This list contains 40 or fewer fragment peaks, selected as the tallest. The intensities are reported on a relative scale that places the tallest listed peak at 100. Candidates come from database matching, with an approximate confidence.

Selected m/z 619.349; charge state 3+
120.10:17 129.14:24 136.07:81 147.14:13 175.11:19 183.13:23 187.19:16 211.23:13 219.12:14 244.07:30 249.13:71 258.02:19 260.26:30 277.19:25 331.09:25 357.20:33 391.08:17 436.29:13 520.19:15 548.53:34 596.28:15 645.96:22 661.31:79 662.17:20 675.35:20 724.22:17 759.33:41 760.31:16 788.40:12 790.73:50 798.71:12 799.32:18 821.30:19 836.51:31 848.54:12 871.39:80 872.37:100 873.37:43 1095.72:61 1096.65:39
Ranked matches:
1. YLNEIKPPIIHYDLK (99%)
Modifications: none; Calculated mass: 1855.0244 Da; Matched intensity: 41%; Neutral mass: 1855.025 Da
Fragment assignments: 147.14 y1, 260.26 y2, 675.35 y5, 788.40 y6, 1095.72 y9, 548.53 y9++, 790.73 y13++, 277.19 b2, 391.08 b3, 520.19 b4, 799.32 b13++, 129.14 y1-H2O, 249.13 a2, 136.07 imm Y, 1096.65 y9 iso1

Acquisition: Derived from Homo sapiens. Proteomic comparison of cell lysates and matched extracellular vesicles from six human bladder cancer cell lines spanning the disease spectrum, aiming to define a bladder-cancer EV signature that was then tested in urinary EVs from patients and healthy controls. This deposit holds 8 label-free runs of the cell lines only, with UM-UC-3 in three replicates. Digestion was done with trypsin. Instrument: Orbitrap Eclipse (fragmentation by HCD). Fragment tolerance: 0.5 m/z.